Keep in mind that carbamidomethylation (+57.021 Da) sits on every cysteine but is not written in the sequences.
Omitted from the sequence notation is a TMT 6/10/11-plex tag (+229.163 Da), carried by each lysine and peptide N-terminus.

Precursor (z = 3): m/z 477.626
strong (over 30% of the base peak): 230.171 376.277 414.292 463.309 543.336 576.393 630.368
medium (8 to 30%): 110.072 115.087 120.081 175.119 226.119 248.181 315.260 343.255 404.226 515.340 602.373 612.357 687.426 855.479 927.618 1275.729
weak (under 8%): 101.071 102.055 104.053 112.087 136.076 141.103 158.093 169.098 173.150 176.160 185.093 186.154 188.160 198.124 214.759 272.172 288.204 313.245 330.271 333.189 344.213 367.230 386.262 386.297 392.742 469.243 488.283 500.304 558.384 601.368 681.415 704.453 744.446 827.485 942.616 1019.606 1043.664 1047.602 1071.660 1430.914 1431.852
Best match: LAESPQLSK
Posterior probability: 99%
Alternative assignments: none close
Modifications: only the fixed ones; Formula: C58[13C]8H113N13[15N]2O19; Calculated mass: 1429.8546 Da; Intensity explained: 71%; Bond coverage: 8 of 8; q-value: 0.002; Taxon: Homo sapiens; Precursor neutral mass: 1429.856 Da; Residues the ladder does not order: none
Marked peaks: imm(Q) (101.071) | imm(E) (102.055) | SP internal (185.093) | PQ-CO internal (198.124) | PQ internal (226.119) | whole tag (230.171) | a1 (315.260) | b1 (343.255) | y4-NH3++ (344.213) | y1 (376.277) | a2 (386.297) | y5-NH3++ (392.742) | b2 (414.292) | y2 (463.309) | a3 (515.340) | b3 (543.336) | y3-H2O (558.384) | y3 (576.393) | a4 (602.373) | b4-H2O (612.357) | b4 (630.368) | y4-NH3 (687.426) | y4 (704.453) | a6 (827.485) | b6 (855.479)

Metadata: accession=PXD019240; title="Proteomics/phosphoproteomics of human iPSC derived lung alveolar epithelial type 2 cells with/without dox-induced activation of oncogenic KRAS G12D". Species: Homo sapiens. Conditions of this sample: strain: iPSC line with NKX2-1 GFP and SFTPC tdTomato reporters; material: iPSC-derived alveolar epithelial type 2 cells; genotype: doxycycline-inducible KRAS G12D in AAVS1; extract: whole proteome; tmt mix: doxycycline vs vehicle. Enzymatic digestion was performed using trypsin. Which instrument? Q Exactive HF-X. Fragment peaks have been charge-reduced to 1+ wherever their charge could be determined.